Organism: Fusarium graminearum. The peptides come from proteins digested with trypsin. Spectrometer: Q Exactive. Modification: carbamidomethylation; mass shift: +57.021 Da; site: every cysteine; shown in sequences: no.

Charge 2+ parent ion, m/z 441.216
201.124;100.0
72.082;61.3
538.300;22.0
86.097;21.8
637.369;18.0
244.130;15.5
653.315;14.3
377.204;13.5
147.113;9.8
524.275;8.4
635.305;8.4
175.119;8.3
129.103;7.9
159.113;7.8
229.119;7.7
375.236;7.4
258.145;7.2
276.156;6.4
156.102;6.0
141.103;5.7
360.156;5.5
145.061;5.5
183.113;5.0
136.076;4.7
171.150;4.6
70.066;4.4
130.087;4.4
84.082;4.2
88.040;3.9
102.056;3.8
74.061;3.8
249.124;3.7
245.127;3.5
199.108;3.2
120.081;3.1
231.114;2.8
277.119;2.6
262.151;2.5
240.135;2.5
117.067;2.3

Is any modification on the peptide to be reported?
None to report.

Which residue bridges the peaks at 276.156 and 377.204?
The gap equals 101.048 and corresponds to threonine (T), which has a residue mass of 101.048.

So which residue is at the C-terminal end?
Lysine [K].

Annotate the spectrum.
y1: 147.113
y2: 276.156
y3: 377.204
y4: 524.275
y5: 653.315
b2: 229.119
y1-H2O: 129.103
y1-NH3: 130.087
y2-H2O: 258.145
y5-H2O: 635.305
a1: 88.040
a2: 201.124
internal-FT-H2O: 231.114
internal-FT: 249.124
internal-EF: 277.119
immonium T: 74.061
immonium K-NH3: 84.082
immonium L/I: 86.097
immonium E: 102.056
immonium F: 120.081

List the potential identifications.
DIEFTEK (99%)
Likely co-fragmented peptide: SGVVYLSR, 2+, precursor 440.75. Ions: b2 145.061, y1 175.119, b3 244.130, y2 262.151, y3 375.236, y4 538.300, y5 637.369